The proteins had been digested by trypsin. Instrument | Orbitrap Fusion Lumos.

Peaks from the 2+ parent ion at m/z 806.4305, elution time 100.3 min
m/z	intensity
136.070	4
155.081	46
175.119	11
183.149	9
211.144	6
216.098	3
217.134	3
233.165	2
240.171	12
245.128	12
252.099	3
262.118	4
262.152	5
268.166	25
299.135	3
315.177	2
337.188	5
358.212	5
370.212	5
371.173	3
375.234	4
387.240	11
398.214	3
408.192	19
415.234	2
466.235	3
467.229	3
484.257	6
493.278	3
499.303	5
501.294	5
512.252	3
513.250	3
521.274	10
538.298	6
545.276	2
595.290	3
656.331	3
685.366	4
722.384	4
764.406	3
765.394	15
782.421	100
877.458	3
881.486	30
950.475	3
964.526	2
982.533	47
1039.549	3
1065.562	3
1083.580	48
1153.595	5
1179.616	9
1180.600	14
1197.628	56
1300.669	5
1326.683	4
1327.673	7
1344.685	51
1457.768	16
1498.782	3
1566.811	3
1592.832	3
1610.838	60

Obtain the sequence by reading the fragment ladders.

A neutral mass of 1610.846 Da follows from the precursor at m/z 806.4305 with charge 2+.

We read the y series from the C-terminus, starting from water plus a proton (19.018):
y1 175.119: +156.101 = R
y2 262.152: +87.033 = S
y3 375.234: +113.082 = L/I
y4 538.298: +163.064 = Y
y5 685.366: +147.068 = F
y6 782.421: +97.055 = P
y7 881.486: +99.065 = V
y8 982.533: +101.047 = T
y9 1083.580: +101.047 = T
y10 1197.628: +114.048 = N
y11 1344.685: +147.057 = F
y12 1457.768: +113.083 = L/I
What remains between the final y ion and the whole peptide (MH+)? 154.09 = maybe G + P; order not shown

Starting from a proton (1.007), the b series reads from the N-terminus:
b2 155.081: +154.074 = maybe G + P; order not shown
b3 268.166: +113.085 = L/I
b4 415.234: +147.068 = F

Combined: <gap 154.074>LFNTTVPFYLSR. These steps give only the mass of each gap. Each L may be isoleucine.

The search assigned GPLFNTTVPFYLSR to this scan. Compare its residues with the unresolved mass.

- GP: calculated 154.074, observed 154.074
Total: 1610.846 Da calculated, 1610.846 Da from the precursor.

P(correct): 99%
Peak annotations:
m/z 155.081: b2
m/z 175.119: y1
m/z 183.149: internal PL-CO
m/z 211.144: internal PL
m/z 216.098: internal NT
m/z 240.171: a3
m/z 245.128: y2-NH3
m/z 262.118: internal FN
m/z 262.152: y2
m/z 268.166: b3
m/z 358.212: y3-NH3
m/z 375.234: y3
m/z 387.240: a4
m/z 408.192: internal PFY
m/z 415.234: b4
m/z 512.252: b5-NH3
m/z 521.274: y4-NH3
m/z 538.298: y4
m/z 685.366: y5
m/z 764.406: y6-H2O
m/z 765.394: y6-NH3
m/z 782.421: y6
m/z 881.486: y7
m/z 964.526: y8-H2O
m/z 982.533: y8
m/z 1065.562: y9-H2O
m/z 1083.580: y9
m/z 1179.616: y10-H2O
m/z 1180.600: y10-NH3
m/z 1197.628: y10
m/z 1326.683: y11-H2O
m/z 1327.673: y11-NH3
m/z 1344.685: y11
m/z 1457.768: y12